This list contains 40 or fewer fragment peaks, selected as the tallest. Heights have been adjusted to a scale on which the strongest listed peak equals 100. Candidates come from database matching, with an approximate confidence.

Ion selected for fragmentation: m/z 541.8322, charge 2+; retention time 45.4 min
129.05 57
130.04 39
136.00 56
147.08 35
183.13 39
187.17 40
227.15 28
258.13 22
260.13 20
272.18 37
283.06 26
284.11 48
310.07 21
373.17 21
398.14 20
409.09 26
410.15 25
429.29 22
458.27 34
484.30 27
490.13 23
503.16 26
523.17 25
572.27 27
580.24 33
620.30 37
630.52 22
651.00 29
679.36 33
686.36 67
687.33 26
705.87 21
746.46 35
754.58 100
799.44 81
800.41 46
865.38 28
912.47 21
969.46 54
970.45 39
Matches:
1. LGILNNPTIK	99%
Elemental formula: C49H87N13O14
Intensity explained: 39%
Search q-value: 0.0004
Order taken from the database: P7-T8
Peak assignments: y1+ +K (147.08) | y2+ +I (260.13) | y4+ +PT (458.27) | y5+ +N (572.27) | y6+ +N (686.36) | y7+ +L (799.44) | y8+ +I (912.47) | y9+ +G (969.46) | b3+ +LGI (284.11) | y1-H2O+ (129.05) | y6+ 13C (687.33) | y7+ 13C (800.41) | y9+ 13C (970.45)

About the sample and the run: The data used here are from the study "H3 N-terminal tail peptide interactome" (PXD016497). Sample organism: Xenopus laevis. Experimental condition: material: egg extract; extract: biotinylated H3.3 N-terminal tail peptide pull-down, streptavidin beads. Protein digestion was performed with trypsin. Data were collected with HCD fragmentation on Orbitrap Fusion. Expect fragment mass errors of up to 0.5 m/z.